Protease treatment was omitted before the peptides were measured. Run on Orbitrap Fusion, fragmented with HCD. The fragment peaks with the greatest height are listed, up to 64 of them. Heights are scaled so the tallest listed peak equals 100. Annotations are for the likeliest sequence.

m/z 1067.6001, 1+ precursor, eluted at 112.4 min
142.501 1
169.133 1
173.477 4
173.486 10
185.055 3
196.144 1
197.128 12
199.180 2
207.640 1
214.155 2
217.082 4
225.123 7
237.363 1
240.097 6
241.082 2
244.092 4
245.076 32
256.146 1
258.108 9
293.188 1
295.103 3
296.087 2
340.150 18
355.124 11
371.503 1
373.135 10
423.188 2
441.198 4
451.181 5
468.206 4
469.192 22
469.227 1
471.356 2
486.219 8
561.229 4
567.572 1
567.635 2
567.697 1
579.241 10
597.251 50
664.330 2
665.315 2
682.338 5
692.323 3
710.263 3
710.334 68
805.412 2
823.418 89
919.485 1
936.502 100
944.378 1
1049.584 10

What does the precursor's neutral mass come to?
1066.593 Da = 1 × (m/z − 1.00728).

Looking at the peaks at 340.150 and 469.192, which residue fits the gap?
A gap of 129.042 fits glutamate (E), residue mass 129.043.

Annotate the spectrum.
471.356 (y4) | 225.123 (b2) | 340.150 (b3) | 469.192 (b4) | 597.251 (b5) | 710.334 (b6) | 823.418 (b7) | 936.502 (b8) | 451.181 (b4-H2O) | 579.241 (b5-H2O) | 692.323 (b6-H2O) | 805.412 (b7-H2O) | 197.128 (a2) | 441.198 (a4) | 682.338 (a6) | 1049.584 (prec-H2O) | 217.082 (internal DE-CO) | 240.097 (internal EQ-H2O) | 245.076 (internal DE) | 258.108 (internal EQ) | 355.124 (internal DEQ-H2O) | 373.135 (internal DEQ) | 486.219 (internal LDEQ)

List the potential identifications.
1. [Gln->pyro-Glu]-QLDEQILLL - firm, 99%